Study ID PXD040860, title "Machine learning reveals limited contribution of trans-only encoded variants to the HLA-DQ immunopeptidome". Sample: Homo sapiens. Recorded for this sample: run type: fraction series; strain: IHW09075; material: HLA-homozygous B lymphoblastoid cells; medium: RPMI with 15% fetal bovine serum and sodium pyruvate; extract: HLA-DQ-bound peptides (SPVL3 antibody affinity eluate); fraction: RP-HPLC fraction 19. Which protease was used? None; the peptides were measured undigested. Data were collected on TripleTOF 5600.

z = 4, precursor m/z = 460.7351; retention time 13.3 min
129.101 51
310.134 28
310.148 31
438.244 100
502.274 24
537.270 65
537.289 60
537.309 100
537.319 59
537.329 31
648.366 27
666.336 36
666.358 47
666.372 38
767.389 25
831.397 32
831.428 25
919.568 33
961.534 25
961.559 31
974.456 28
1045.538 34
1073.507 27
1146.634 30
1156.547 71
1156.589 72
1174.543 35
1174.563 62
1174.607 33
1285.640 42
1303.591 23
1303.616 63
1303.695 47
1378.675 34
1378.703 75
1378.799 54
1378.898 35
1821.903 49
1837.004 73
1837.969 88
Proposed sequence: VDWREKGCVTEVKYQ
Probability: 90%
PTMs: none | Molecular formula: C81H126N22O25S | Calculated mass: 1838.8985 Da | Mass error: +6.9 ppm | Explained intensity: 37% | Cleavages seen: 6 of 14 | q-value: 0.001 | Measured neutral mass: 1838.911 Da | Order not shown by the fragments: V1-C8, Y14-Q15
Marked peaks: 310.134: y2 | 438.244: y3 | 537.309: y4 | 666.336: y5 | 767.389: y6 | 974.456: b8 | 1073.507: b9 | 537.270: b9^2+ | 1174.563: b10 | 1303.616: b11 | 1156.547: b10-H2O | 1285.640: b11-H2O | 1045.538: a9